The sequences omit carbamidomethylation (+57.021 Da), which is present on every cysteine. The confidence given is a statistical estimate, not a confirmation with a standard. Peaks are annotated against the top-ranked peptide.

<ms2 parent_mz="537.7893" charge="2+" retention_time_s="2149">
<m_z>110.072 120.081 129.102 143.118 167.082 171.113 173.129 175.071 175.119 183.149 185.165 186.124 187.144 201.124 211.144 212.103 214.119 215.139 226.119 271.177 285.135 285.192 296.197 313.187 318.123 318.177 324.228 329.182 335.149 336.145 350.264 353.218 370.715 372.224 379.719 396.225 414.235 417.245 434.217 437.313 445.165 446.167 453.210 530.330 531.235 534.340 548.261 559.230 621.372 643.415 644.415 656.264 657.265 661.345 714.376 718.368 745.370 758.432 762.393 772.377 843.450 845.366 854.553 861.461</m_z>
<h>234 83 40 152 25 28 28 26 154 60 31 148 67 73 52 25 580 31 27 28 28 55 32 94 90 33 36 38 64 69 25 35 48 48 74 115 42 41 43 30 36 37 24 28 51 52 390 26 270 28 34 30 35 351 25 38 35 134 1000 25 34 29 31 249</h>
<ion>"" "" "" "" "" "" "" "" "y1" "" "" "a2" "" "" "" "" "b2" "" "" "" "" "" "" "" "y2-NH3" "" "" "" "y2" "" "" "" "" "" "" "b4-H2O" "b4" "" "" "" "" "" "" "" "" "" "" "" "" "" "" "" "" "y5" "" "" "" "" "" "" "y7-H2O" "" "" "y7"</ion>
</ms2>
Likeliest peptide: (carb)-GLLSNVLCR
Confidence in the match: 85%
Competing matches: something else, probability 15%
Modifications: carbamylation on the N-terminus
Formula: C44H79N15O14S
Precursor error: -1.0 ppm
Share of listed intensity explained: 31%
Bond coverage: 4 of 8
Protein: Leukemia inhibitory factor (Lif, P09056)
Protein positions: 147-155
Protein's organism: Mus musculus
Stretches of unproven order: G1-L2, L3-S4, N5-L7

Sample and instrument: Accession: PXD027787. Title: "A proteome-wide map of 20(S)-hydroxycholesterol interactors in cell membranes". The specimen is from Mus musculus. Experimental condition: strain: NIH3T3; material: cell lysate; extract: biotinylated 20(S)-hydroxycholesterol probe pulldown. The sample was digested using trypsin. Ions fragmented via HCD.